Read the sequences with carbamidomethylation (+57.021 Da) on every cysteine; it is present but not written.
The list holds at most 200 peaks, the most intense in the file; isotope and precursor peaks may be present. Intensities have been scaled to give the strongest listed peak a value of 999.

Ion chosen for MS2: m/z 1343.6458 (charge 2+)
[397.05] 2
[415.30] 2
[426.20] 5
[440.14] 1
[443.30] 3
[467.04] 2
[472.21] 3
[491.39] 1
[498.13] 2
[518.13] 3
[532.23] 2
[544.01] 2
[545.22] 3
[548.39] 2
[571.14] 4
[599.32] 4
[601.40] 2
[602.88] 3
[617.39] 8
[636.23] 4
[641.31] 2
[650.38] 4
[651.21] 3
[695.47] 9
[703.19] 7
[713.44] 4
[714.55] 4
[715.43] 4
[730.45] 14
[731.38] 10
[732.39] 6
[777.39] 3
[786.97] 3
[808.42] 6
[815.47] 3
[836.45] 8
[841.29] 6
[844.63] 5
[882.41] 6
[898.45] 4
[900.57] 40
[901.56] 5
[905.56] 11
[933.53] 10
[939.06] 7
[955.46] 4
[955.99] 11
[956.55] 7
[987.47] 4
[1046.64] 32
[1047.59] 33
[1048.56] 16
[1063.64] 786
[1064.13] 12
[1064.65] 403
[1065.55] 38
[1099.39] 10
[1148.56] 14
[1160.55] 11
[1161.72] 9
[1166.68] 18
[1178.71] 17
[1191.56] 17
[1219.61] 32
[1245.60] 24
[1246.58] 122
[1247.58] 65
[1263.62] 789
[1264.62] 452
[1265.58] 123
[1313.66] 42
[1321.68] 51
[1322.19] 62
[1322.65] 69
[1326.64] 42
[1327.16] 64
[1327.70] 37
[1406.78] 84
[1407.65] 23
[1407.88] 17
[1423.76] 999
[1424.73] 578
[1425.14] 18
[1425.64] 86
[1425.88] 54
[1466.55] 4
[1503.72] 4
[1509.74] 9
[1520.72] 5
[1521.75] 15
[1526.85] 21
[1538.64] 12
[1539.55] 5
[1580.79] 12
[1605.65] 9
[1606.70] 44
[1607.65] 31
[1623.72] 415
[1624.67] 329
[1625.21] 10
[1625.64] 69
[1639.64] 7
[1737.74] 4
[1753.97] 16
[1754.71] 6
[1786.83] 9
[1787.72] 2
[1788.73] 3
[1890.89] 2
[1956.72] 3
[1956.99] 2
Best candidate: FNTQATNRNTDGSTDYGILQINSR
Reliability: high, 90%
Formula: C111H176N36O42
Matched intensity: 74%
Bond coverage: 5 of 23
Protein: Lysozyme C (LYZ, P00698)
Residues: 56-79
Species: Gallus gallus
Observed mass: 2685.277 Da
Order not fixed by the main ion series: F1-N9, T10-D11, G12-S13, T14-D15, G17-R24
Ion assignments: 900.57 is y_8; 901.56 is y_8 isotope; 1046.64 is y_9-NH3; 1047.59 is b_9; 1048.56 is b_9 isotope; 1063.64 is y_9; 1245.60 is b_11-H2O; 1246.58 is b_11-NH3; 1247.58 is b_11-NH3 isotope; 1263.62 is b_11; 1264.62 is b_11 isotope; 1406.78 is y_13-NH3; 1407.65 is b_13; 1423.76 is y_13; 1424.73 is y_13 isotope; 1606.70 is b_15-NH3; 1607.65 is b_15-NH3 isotope; 1623.72 is b_15; 1624.67 is b_15 isotope

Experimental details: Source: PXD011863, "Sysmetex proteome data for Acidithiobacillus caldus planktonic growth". Organism: Acidithiobacillus caldus. Sample details: material: planktonic cells. Enzyme used for proteolysis: trypsin. The experiment used LTQ Orbitrap Elite as its mass spectrometer. Fragment masses are of low resolution, good to about 0.5 m/z.